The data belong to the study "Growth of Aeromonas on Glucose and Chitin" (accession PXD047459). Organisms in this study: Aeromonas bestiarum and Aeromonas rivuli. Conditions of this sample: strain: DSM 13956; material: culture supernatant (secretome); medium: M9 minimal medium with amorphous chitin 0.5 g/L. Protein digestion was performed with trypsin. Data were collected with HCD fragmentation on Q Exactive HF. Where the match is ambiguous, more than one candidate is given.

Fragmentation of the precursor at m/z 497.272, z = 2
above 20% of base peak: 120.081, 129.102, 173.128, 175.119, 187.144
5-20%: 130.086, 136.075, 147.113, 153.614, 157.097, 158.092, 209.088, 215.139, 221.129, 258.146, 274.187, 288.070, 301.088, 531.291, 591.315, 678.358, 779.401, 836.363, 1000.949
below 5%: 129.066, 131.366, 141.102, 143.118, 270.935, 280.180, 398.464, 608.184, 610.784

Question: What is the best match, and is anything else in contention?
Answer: TLTFQEVR (0.99)

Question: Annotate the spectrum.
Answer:
175.119	y1
274.187	y2
531.291	y4
678.358	y5
779.401	y6
215.139	b2
591.315	b5
158.092	y1-NH3
187.144	a2
120.081	immonium F

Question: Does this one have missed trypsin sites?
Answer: No, none.

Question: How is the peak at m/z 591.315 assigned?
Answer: Ion: b5. m/z: 591.315. Corresponds to the first 5 residues (TLTFQ), charge 1+.